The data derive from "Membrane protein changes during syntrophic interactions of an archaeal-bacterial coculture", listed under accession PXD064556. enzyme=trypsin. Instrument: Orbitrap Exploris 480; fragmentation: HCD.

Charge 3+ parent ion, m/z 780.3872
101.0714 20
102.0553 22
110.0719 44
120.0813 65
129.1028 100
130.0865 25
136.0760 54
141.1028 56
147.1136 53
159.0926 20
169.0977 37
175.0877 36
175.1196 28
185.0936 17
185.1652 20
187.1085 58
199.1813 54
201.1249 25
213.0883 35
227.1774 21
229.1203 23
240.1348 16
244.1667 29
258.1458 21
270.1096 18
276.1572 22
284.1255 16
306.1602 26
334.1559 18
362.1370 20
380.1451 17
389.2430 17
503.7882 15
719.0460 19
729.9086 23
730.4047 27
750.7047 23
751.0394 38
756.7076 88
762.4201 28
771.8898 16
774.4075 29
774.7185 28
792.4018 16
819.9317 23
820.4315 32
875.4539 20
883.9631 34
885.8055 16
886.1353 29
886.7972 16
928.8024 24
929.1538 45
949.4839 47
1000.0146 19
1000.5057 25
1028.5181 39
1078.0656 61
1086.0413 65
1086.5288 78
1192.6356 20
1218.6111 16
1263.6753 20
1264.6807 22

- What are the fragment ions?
  y1 147.11 | y2 276.16 | y3 389.24 | y8²⁺ 503.79 | y10 1192.64 | y11 1263.68 | y13²⁺ 762.42 | y14²⁺ 819.93 | y15²⁺ 883.96 | y16²⁺ 949.48 | y17²⁺ 1000.01 | y18²⁺ 1028.52 | y19²⁺ 1086.04 | y20³⁺ 756.71 | b2 169.10 | b3 284.13 | y1-H2O 129.10 | y1-NH3 130.09 | y2-H2O 258.15 | y15-NH3²⁺ 875.45 | a2 141.10 | precursor-NH3³⁺ 774.72 | PDG internal 270.11 | imm Q 101.07 | imm E 102.06 | imm F 120.08 | imm Y 136.08 | y14²⁺ iso1 820.43 | y11 iso1 1264.68

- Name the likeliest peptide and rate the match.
  APDGTMQDFLAGENRYALLEK 99%